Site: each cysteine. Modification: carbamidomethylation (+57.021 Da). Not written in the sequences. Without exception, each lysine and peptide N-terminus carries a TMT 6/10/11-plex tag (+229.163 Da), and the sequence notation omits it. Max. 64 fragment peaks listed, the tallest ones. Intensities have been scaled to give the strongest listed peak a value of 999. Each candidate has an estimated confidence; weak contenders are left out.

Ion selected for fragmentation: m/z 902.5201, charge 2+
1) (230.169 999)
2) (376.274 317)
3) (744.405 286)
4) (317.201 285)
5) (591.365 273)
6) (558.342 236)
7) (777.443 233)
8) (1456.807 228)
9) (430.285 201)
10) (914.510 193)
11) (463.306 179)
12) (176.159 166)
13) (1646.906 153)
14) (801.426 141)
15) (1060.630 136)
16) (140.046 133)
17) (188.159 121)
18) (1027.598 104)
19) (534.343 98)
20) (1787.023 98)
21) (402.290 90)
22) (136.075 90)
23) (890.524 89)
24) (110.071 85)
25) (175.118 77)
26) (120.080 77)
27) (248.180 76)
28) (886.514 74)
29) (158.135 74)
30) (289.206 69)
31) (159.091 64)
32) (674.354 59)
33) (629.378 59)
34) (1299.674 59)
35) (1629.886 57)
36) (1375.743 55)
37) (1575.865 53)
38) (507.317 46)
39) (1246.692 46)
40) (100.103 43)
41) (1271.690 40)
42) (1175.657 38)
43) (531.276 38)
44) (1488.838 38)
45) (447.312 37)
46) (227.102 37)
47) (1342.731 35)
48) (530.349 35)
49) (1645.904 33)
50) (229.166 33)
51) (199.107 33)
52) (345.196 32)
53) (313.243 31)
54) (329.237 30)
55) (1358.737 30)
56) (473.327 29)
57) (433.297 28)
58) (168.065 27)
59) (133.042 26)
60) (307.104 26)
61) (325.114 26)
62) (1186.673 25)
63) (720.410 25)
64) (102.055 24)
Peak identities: {"y1": 376.274, "y2": 463.306, "y3": 534.343, "y4": 591.365, "y5": 777.443, "y6": 890.524, "y8": 1060.630, "y9": 1175.657, "y10": 1246.692, "b1": 317.201, "b2": 430.285, "b3": 558.342, "b4": 629.378, "b5": 744.405, "b6": 801.426, "b7": 914.510, "b8": 1027.598, "a1": 289.206, "a2": 402.290, "a3": 530.349, "a7": 886.514, "W immonium": 159.091, "whole tag": 230.169}
Sequences that fit: {"SIQADGLLWGASK": "99%"}
Modified residues: only the fixed ones; Chemical formula: C76[13C]8H136N18[15N]2O23; Calculated mass: 1803.0296 Da; Precursor mass error: -2.2 ppm; Explained intensity: 64%; Neutral mass: 1803.026 Da

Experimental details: The origin of the sample is Nematostella vectensis. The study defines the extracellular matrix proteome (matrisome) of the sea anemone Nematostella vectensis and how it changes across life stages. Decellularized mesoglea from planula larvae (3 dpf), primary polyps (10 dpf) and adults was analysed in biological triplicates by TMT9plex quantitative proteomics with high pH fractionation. Experimental condition: material: decellularized mesoglea (extracellular matrix). Protein cleavage by trypsin. Instrument | Q Exactive.